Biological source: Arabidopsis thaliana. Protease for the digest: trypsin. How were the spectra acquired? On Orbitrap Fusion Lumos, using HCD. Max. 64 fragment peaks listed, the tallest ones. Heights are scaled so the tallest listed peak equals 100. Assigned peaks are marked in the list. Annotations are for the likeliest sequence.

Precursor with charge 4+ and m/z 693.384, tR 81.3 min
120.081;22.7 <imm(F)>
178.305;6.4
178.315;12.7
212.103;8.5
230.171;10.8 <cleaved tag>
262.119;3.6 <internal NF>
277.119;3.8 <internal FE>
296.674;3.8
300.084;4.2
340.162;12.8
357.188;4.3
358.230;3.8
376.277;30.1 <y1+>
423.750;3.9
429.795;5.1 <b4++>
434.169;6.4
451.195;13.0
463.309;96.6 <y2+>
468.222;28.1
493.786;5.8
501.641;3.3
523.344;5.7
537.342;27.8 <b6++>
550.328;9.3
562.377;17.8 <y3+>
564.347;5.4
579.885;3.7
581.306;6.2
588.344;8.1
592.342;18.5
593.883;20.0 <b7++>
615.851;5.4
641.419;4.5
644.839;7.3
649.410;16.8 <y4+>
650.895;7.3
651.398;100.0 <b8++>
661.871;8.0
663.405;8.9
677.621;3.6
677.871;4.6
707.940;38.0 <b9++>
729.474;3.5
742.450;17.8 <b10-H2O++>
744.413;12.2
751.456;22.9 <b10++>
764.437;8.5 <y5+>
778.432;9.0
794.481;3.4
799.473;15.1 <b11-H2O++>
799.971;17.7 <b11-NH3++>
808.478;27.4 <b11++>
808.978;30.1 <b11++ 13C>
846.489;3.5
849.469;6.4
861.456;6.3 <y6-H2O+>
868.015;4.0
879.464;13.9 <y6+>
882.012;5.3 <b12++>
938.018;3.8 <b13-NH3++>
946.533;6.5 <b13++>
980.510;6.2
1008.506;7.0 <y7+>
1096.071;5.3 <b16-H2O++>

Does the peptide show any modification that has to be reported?
Yes; a TMT 6/10/11-plex tag on the N-terminus, a TMT 6/10/11-plex tag on K1 and a TMT 6/10/11-plex tag on K19.

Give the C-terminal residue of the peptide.
Lysine (K)

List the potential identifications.
(tmt)-K(tmt)ATVSQIDLSNFEDDSVSK(tmt)
Certainty: 0.99
Also possible: none found
Probably mixed in: (tmt)-GAPHPPSLLMADTWK(tmt) (3+, m/z 693.72): 358.230 [b2+], 592.342 [b4+], 663.405 [y3+], 778.432 [y4+], 849.469 [y5+], 980.510 [y6+]